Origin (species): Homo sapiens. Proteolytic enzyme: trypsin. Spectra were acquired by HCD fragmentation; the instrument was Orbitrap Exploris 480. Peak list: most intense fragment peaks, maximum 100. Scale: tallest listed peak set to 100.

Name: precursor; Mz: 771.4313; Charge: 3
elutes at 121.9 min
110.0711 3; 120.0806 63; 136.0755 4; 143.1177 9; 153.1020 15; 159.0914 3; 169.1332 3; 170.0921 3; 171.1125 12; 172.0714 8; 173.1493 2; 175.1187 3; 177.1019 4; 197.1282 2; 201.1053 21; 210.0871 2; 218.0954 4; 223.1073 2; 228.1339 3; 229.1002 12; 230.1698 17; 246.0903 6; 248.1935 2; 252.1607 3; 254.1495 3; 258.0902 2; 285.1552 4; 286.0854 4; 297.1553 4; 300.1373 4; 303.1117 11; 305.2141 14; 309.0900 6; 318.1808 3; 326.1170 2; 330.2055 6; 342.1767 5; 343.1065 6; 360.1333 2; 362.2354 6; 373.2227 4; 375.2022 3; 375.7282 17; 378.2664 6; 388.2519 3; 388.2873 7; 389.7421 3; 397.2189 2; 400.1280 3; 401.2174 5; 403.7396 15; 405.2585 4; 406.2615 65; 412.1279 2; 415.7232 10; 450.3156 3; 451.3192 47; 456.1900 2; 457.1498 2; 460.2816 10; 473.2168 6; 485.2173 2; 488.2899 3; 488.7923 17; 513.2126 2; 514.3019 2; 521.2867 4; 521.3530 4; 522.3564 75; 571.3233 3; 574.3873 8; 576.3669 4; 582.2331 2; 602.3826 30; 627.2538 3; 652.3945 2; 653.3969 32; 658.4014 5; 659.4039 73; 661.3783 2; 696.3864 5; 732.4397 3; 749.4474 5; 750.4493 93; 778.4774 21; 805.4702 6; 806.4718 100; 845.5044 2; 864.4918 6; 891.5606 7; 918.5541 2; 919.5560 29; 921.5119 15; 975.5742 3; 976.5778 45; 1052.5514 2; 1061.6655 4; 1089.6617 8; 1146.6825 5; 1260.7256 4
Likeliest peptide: [+304.2071]-TPVGFIGLGNMGNPMAK[+304.2071]
Estimated probability: 99%
Modifications: a TMTpro tag on the N-terminus and a TMTpro tag on K17 | Formula: C91[13C]14H172N22[15N]4O27S2 | Precursor error: +1.9 ppm | Cleavages seen: 15 of 16 | Observed mass: 2311.272 Da | Order not shown by the fragments: P2-V3
Marked peaks: 120.0806 immonium F, 143.1177 internal IG-CO, 169.1332 internal PV-CO, 171.1125 internal IG, 172.0714 internal GN, 197.1282 internal PV, 201.1053 internal PM-CO, 218.0954 internal NM-CO, 228.1339 internal GLG, 229.1002 internal PM, 246.0903 internal NM, 254.1495 internal PVG, 285.1552 internal LGN, 300.1373 internal PMA, 303.1117 internal GNM, 305.2141 intact tag, 318.1808 internal GFI, 342.1767 internal GLGN, 360.1333 internal GNMG, 375.2022 internal GFIG, 375.7282 y4²⁺, 378.2664 a1, 401.2174 internal PVGF, 406.2615 b1, 451.3192 y1, 514.3019 internal PVGFI, 522.3564 y2, 571.3233 internal PVGFIG, 574.3873 a3, 602.3826 b3, 653.3969 y3, 659.4039 b4, 732.4397 y4-H2O, 750.4493 y4, 778.4774 a5, 806.4718 b5, 864.4918 y5, 891.5606 a6, 919.5560 b6, 921.5119 y6, 976.5778 b7, 1052.5514 y7, 1061.6655 a8, 1089.6617 b8, 1146.6825 b9, 1260.7256 b10